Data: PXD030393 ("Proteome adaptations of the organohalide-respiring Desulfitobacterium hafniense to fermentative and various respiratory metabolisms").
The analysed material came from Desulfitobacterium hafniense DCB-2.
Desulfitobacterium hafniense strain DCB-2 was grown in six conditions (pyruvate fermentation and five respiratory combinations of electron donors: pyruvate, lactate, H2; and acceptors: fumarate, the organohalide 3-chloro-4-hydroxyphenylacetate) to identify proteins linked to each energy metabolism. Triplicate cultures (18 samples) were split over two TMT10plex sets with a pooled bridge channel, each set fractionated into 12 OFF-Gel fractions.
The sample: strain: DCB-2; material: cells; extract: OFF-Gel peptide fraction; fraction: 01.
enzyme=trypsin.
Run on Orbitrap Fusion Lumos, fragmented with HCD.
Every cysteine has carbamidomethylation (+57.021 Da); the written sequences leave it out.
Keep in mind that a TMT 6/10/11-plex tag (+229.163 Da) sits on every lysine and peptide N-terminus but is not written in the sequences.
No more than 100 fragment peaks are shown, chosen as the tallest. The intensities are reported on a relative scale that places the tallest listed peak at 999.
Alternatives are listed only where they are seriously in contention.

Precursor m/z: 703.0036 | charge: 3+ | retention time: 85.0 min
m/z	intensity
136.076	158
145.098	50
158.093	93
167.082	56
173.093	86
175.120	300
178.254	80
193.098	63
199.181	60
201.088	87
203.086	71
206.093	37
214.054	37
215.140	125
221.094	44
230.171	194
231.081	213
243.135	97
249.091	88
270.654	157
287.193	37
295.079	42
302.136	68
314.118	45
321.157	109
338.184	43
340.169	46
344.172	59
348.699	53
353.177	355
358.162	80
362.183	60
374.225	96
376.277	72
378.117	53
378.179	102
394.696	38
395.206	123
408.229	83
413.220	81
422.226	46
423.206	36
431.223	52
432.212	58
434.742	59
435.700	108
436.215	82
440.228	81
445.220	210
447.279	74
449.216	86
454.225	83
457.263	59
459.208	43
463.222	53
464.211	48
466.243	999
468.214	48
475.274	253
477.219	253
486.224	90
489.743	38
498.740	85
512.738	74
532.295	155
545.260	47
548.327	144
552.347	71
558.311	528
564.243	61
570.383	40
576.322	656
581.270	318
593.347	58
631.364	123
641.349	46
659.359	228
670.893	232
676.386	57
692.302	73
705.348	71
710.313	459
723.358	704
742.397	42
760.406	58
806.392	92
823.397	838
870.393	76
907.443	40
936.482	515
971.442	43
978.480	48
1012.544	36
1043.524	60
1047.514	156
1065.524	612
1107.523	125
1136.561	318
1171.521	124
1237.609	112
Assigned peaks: 136.076 [immonium Y]; 145.098 [internal TA-CO]; 158.093 [y1-NH3]; 173.093 [internal TA]; 175.120 [y1]; 193.098 [internal GY-CO]; 201.088 [internal AE]; 215.140 [internal EI-CO]; 221.094 [internal GY]; 230.171 [tag ion]; 231.081 [internal TM[Oxidation]-H2O]; 243.135 [internal EI]; 249.091 [internal TM[Oxidation]]; 287.193 [b1]; 295.079 [internal M[Oxidation]M[Oxidation]]; 302.136 [internal TAE]; 321.157 [y2-NH3]; 338.184 [y2]; 358.162 [internal LED]; 374.225 [b2]; 378.179 [y3-NH3]; 395.206 [y3]; 447.279 [a3]; 449.216 [y4-NH3]; 457.263 [b3-H2O]; 466.243 [y4]; 475.274 [b3]; 548.327 [a4]; 558.311 [b4-H2O]; 564.243 [y5-NH3]; 576.322 [b4]; 581.270 [y5]; 659.359 [b5-CH4SO]; 692.302 [y6-H2O]; 705.348 [b5-H2O]; 710.313 [y6]; 723.358 [b5]; 806.392 [b6-CH4SO]; 823.397 [y7]; 870.393 [b6]; 907.443 [b7-CH4SO]; 936.482 [y8]; 971.442 [b7]; 978.480 [b8-CH4SO]; 1047.514 [y9-H2O]; 1065.524 [y9]; 1107.523 [b9-CH4SO]; 1136.561 [y10]; 1171.521 [b9]; 1237.609 [y11]
Sequence: GSTTM[Oxidation]M[Oxidation]TAEILEDAGYR
Certainty: firm
Next best: none close
PTMs: oxidation on M5 and oxidation on M6
Monoisotopic mass: 2105.9812 Da
Mass error: +3.7 ppm
Bonds covered: 16 of 16
Source protein: tetrahydrofolate synthase (Dhaf_4360, B8FVG3)
Protein positions: 76-92
Measured neutral mass: 2105.989 Da
Residues the ladder does not order: none